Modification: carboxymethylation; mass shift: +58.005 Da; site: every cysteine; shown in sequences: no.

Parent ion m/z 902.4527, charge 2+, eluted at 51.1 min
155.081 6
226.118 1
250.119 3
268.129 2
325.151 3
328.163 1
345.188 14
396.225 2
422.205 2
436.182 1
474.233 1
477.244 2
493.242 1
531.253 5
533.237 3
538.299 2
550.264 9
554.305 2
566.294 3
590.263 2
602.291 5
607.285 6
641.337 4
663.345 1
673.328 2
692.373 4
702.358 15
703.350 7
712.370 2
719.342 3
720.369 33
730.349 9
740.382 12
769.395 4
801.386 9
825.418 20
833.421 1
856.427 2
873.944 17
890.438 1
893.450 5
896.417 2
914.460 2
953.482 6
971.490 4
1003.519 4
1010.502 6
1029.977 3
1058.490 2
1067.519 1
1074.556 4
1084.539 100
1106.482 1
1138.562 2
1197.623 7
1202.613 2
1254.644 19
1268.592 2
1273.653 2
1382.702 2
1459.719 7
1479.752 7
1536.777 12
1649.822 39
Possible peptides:
1) GPP(+15.99)GPQGLP(+15.99)GLAGAAGEP(+15.99)GR [likely, 75%]
Assigned peaks:
b2+: 155.081
int PQ: 226.118
b3-H2O+: 250.119
b3+: 268.129
b4+: 325.151
y3-NH3+: 328.163
y3+: 345.188
int PQGL: 396.225
b5+: 422.205
y4+: 474.233
y11-H2O++: 477.244
int PP(+15.99)GPQ: 493.242
y5+: 531.253
b6-NH3+: 533.237
b6+: 550.264
int P(+15.99)GPQGL: 566.294
b7-NH3+: 590.263
y6+: 602.291
b7+: 607.285
y7+: 673.328
a8+: 692.373
b8-H2O+: 702.358
b8+: 720.369
y8+: 730.349
y16++: 740.382
y9+: 801.386
y18++: 825.418
b9+: 833.421
y19++: 873.944
b10+: 890.438
p-H2O++: 893.450
y11-H2O+: 953.482
y11+: 971.490
b11+: 1003.519
y12-NH3+: 1067.519
b12+: 1074.556
y12+: 1084.539
y13+: 1197.623
b14+: 1202.613
y14+: 1254.644
b15+: 1273.653
y15+: 1382.702
b17+: 1459.719
y16+: 1479.752
y17+: 1536.777
y18+: 1649.822

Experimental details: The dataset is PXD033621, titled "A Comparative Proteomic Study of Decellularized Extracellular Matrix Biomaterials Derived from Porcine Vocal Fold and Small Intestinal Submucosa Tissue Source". Taxon: Sus scrofa. The sample: material: vocal fold; treatment: decellularized. Cleaved with trypsin. Tandem mass spectra were obtained on Orbitrap Fusion.